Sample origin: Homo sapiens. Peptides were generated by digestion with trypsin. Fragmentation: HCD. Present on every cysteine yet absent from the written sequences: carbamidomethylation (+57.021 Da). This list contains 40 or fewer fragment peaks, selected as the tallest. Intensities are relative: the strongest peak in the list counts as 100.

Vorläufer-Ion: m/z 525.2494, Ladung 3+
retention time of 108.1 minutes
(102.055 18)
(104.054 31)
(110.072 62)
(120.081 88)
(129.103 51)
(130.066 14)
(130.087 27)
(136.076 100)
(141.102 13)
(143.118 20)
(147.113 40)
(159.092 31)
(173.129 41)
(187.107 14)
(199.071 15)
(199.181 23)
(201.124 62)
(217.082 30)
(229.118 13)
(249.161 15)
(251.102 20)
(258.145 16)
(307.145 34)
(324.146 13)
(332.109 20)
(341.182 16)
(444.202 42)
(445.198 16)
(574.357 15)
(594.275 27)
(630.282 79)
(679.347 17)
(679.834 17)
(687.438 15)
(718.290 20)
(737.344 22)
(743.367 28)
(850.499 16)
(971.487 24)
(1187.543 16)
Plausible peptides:
1. TN(+0.98)GLSEDLIWHCK, high, 99%
Modified residues: deamidation on N2
Chemical formula: C68H104N18O23S
Precursor mass error: +1.3 ppm
Matched intensity: 58%
Bond coverage: 8 of 12
From protein: SWI/SNF-related matrix-associated actin-dependent regulator of chromatin subfamily A containing DEAD/H box 1 (SMARCAD1, Q9H4L7)
Position in protein: 434-446
Ions assigned:
* 630.28 = y4
* 201.12 = int(LS)
* 110.07 = Imm-H
* 129.10 = y1-18
* 444.20 = y3
* 173.13 = int(LS-28)
* 147.11 = y1
* 307.15 = y2
* 159.09 = Imm-W
* 217.08 = b2
* 743.37 = y5
* 594.28 = y9^2
* 130.09 = y1-17
* 332.11 = int(SED)
* 718.29 = b7
* 102.06 = Imm-E
* 258.15 = int(GLS)
* 1187.54 = y9
* 199.07 = b2-18
* 324.15 = int(WH)
* 229.12 = int(DL)